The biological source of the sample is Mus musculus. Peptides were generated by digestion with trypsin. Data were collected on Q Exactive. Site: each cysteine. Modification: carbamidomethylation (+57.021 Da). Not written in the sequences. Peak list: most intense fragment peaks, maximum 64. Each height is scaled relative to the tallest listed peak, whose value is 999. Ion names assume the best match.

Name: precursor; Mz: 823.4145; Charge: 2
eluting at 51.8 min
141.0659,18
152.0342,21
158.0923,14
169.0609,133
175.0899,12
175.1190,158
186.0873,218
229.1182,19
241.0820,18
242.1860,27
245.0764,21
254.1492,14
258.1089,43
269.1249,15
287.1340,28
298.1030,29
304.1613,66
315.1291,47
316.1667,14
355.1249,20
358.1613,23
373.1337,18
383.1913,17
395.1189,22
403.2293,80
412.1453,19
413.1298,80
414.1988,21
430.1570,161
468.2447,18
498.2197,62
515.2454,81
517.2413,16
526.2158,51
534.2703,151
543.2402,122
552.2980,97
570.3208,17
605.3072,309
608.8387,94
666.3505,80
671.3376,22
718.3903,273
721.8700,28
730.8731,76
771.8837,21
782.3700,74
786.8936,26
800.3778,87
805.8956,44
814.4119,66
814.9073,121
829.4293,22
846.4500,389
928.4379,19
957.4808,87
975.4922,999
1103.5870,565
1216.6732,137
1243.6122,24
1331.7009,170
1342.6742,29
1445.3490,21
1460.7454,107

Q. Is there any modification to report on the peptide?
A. No.

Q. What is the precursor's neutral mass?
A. A neutral mass of 1644.814 Da follows from (m/z − 1.00728) × 2.

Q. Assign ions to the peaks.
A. {"y1 +R": 175.1190, "y2 +E": 304.1613, "y3 +V": 403.2293, "y4 +M": 534.2703, "y5 +A": 605.3072, "y6 +L": 718.3903, "y7 +Q": 846.4500, "y8 +E": 975.4922, "y9 +K": 1103.5870, "y9++": 552.2980, "y10 +L": 1216.6732, "y10++": 608.8387, "y11 +D": 1331.7009, "y11++": 666.3505, "y12 +E": 1460.7454, "y12++": 730.8731, "b2 +GQ": 186.0873, "b3 +E": 315.1291, "b4 +D": 430.1570, "b5 +L": 543.2402, "b6 +K": 671.3376, "b7 +E": 800.3778, "b8 +Q": 928.4379, "b12": 1342.6742, "y4-NH3": 517.2413, "y7-NH3": 829.4293, "y8-H2O": 957.4808, "y12-H2O++": 721.8700, "b2-NH3": 169.0609, "b3-NH3": 298.1030, "b4-H2O": 412.1453, "b4-NH3": 413.1298, "b5-NH3": 526.2158, "b7-H2O": 782.3700, "a2": 158.0923, "a3": 287.1340, "a5": 515.2454, "prec-H2O++": 814.4119, "prec-NH3++": 814.9073, "int(DL)": 229.1182, "int(LK)": 242.1860, "int(ED)": 245.0764, "int(QE)": 258.1089, "int(LAM)": 316.1667, "int(QED-H2O)": 355.1249, "int(EDL)": 358.1613, "int(QED)": 373.1337}

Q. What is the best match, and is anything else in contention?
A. GQEDLKEQLAMVER
Confidence: 99%

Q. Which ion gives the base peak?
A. That's y8 at m/z 975.4922, in other words the last 8 residues (EQLAMVER), charge 1+.